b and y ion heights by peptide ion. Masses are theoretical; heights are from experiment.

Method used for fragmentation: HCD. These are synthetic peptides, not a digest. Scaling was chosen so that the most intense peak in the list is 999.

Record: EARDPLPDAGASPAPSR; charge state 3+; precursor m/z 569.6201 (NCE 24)
175.12 10 y1
180.11 7 y3++
264.15 275 y5++
285.14 12 b5++
307.67 165 y6++
341.68 12 b6++
359.20 124 y3
390.21 28 b7++
407.21 10 y9++
430.24 64 y4
447.72 65 b8++
472.22 30 b4
483.24 175 b9++
511.75 377 b10++
513.25 580 y11++
527.29 999 y5
547.27 291 b11++
569.80 140 y12++
590.78 180 b12++
614.33 477 y6
639.31 11 b13++
682.35 807 b6
685.36 131 y7
742.38 279 y8
753.89 22 y15++
813.42 91 y9
894.43 100 b8
928.45 80 y10
965.47 80 b9
1022.49 76 b10
1025.50 94 y11
1093.53 93 b11
1180.56 69 b12

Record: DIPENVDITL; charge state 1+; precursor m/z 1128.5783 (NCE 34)
229.12 210 b2
233.15 143 y2
326.17 107 b3
455.21 126 b4
569.26 259 b5
668.33 999 b6
783.35 534 b7
896.44 86 b8
900.47 212 y8

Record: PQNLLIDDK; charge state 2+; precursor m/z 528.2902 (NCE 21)
147.11 137 y1
226.12 635 b2
262.14 884 y2
340.16 170 b3
377.17 257 y3
453.25 266 b4
479.76 42 y8++
490.25 186 y4
566.33 196 b5
603.33 252 y5
679.41 201 b6
716.42 172 y6
794.44 656 b7
830.46 999 y7
909.47 134 b8
958.52 292 y8

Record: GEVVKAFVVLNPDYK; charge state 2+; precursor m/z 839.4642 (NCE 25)
147.11 101 y1
187.07 80 b2
286.14 770 b3
310.18 624 y2
385.21 477 b4
425.20 47 y3
513.30 90 b5
521.82 16 b10++
522.26 646 y4
578.84 14 b11++
584.34 490 b6
636.30 503 y5
647.36 384 y11++
696.90 311 y12++
731.41 277 b7
746.43 228 y13++
749.38 353 y6
830.48 530 b8
848.45 535 y7
929.55 288 b9
947.52 377 y8
1042.63 308 b10
1094.59 701 y9
1156.67 354 b11
1165.63 999 y10
1293.72 321 y11
1368.75 260 b13
1392.79 45 y12
1531.82 19 b14

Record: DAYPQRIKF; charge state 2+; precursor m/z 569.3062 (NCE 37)
166.09 354 y1
187.07 91 b2
294.18 42 y2
394.74 255 y6++
476.27 47 y7++
511.79 59 y8++
563.37 43 y4
691.42 130 y5
731.35 39 b6
788.48 999 y6
951.54 83 y7
972.53 27 b8

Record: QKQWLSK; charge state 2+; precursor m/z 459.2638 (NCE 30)
147.11 595 y1
234.14 999 y2
257.16 64 b2
347.23 400 y3
385.22 63 b3
386.21 17 b6++
395.23 102 y6++
533.31 544 y4
661.37 438 y5
684.38 18 b5
771.41 83 b6
789.46 108 y6